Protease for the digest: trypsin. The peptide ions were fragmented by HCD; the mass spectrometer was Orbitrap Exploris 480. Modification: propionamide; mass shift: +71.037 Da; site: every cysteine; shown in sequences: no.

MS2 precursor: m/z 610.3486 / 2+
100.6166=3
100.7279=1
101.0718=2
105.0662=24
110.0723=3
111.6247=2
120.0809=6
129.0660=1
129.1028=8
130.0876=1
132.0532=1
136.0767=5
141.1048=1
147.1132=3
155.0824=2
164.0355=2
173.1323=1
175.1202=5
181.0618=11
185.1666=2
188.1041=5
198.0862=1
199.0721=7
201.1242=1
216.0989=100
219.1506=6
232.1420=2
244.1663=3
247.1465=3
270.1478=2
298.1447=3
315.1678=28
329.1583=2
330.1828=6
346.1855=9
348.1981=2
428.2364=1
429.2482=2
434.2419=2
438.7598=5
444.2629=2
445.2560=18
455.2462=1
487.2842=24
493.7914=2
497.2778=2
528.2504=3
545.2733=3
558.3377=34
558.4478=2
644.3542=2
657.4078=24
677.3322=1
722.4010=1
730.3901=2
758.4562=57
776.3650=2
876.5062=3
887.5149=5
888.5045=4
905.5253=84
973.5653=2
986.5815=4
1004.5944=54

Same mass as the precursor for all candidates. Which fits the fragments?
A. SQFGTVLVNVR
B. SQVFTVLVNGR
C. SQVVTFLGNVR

B

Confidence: very strong
Matched peaks: [(101.07, "imm Q"), (120.08, "imm F"), (175.12, "y1"), (188.10, "a2"), (198.09, "b2-H2O"), (199.07, "b2-NH3"), (201.12, "TV internal"), (216.10, "b2"), (219.15, "VF-CO internal"), (232.14, "y2"), (247.15, "VF internal"), (298.14, "b3-NH3"), (315.17, "b3"), (329.16, "y3-NH3"), (346.19, "y3"), (444.26, "y8-H2O 2+"), (445.26, "y4"), (493.79, "y9-H2O 2+"), (545.27, "b5-H2O"), (558.34, "y5"), (657.41, "y6"), (758.46, "y7"), (887.51, "y8-H2O"), (888.50, "y8-NH3"), (905.53, "y8"), (986.58, "y9-H2O"), (1004.59, "y9")]